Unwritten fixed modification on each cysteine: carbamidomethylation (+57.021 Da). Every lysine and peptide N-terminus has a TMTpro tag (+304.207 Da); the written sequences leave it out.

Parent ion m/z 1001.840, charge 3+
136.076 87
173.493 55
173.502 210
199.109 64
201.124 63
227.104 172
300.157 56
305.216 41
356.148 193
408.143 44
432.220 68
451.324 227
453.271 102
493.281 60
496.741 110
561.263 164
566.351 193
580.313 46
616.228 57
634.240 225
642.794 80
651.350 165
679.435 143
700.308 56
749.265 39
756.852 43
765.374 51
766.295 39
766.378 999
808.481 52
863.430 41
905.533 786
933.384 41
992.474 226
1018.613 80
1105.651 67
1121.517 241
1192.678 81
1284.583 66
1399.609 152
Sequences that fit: {"GMSADPEEYDLADLSSLPEIDK": 0.99}
Mods: only the fixed ones
Formula: C118[13C]14H209N25[15N]4O47S
Calculated mass: 3002.4927 Da
Taxon: Mus musculus
Residues whose order the peaks leave open: G1-M2, L11-L14
Assignments: imm. Y at 136.076 | int PE-CO at 199.109 | int LS at 201.124 | int PE at 227.104 | int DLA at 300.157 | intact tag at 305.216 | int PEE at 356.148 | int EYD at 408.143 | y1 at 451.324 | y5++ at 453.271 | b2 at 493.281 | y2 at 566.351 | b3 at 580.313 | int PEEYD at 634.240 | b4 at 651.350 | y3 at 679.435 | b5 at 766.378 | y4 at 808.481 | b6 at 863.430 | y5 at 905.533 | b7 at 992.474 | y6 at 1018.613 | y7 at 1105.651 | b8 at 1121.517 | y8 at 1192.678 | b9 at 1284.583 | b10 at 1399.609

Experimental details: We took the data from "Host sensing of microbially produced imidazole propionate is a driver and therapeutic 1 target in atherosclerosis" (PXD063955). Sample from Mus musculus. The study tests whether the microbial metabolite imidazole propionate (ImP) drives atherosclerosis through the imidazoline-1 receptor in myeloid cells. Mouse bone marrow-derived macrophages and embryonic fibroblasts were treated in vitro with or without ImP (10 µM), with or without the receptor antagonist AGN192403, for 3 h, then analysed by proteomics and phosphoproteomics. Proteins were digested with trypsin. These are HCD spectra acquired on Orbitrap Fusion.